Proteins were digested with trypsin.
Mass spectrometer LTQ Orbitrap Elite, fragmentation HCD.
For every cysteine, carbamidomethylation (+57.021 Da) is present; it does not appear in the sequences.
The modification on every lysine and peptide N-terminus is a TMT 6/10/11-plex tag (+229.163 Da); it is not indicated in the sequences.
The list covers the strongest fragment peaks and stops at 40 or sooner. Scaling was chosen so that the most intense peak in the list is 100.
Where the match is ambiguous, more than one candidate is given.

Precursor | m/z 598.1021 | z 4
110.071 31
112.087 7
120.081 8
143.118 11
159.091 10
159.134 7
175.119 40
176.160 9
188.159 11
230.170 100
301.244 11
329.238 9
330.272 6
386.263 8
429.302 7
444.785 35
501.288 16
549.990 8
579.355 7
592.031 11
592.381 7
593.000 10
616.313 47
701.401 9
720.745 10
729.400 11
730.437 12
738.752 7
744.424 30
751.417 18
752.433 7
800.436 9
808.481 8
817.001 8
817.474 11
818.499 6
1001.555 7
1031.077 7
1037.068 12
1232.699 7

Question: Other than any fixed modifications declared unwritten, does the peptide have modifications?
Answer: Negative.

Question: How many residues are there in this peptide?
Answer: Number of residues: 16.

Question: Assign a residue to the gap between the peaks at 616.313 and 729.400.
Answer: The gap equals 113.087 and corresponds to leucine or isoleucine (L/I), which has a residue mass of 113.084.

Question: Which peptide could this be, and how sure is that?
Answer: VGDDIAKATGDWKGLR
Est. probability: 0.99

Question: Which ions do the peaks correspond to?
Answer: y1 (175.119); y5++ (444.785); y9 (1232.699); y12+++ (592.031); y15++ (1031.077); b1 (329.238); b2 (386.263); b3 (501.288); b4 (616.313); b5 (729.400); b6 (800.436); b7++ (579.355); b11++ (751.417); b14+++ (701.401); a1 (301.244); int AK (429.302); imm(R-NH3) (112.087); imm(W) (159.091); whole tag (230.170)

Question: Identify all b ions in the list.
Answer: b1, b2, b3, b4, b5, b6, b7, b11 and b14.

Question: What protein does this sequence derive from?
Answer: Large ribosomal subunit protein uL11 (Rpl12, P35979), residues 42 to 57.